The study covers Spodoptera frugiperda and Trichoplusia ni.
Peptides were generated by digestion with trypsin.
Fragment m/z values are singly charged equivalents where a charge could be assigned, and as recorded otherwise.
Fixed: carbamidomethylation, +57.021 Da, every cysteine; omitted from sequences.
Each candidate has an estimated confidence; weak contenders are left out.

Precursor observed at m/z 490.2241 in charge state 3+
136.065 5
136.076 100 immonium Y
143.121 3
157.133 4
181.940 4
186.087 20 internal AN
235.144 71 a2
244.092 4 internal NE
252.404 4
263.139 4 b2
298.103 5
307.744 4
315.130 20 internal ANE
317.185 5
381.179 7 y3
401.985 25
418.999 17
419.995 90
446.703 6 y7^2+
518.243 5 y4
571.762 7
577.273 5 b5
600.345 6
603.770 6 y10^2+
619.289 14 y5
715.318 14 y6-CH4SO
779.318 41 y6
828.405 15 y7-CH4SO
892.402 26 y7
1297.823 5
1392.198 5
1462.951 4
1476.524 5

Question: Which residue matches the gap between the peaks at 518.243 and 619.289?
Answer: The distance between the peaks is 101.046, which fits the residue mass of threonine (T), 101.048.

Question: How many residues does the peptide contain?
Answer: It contains 12 residues.

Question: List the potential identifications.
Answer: YVANELCTHM(+15.99)SK (99%)

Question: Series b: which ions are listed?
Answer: b2 and b5.

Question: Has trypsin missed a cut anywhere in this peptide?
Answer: None.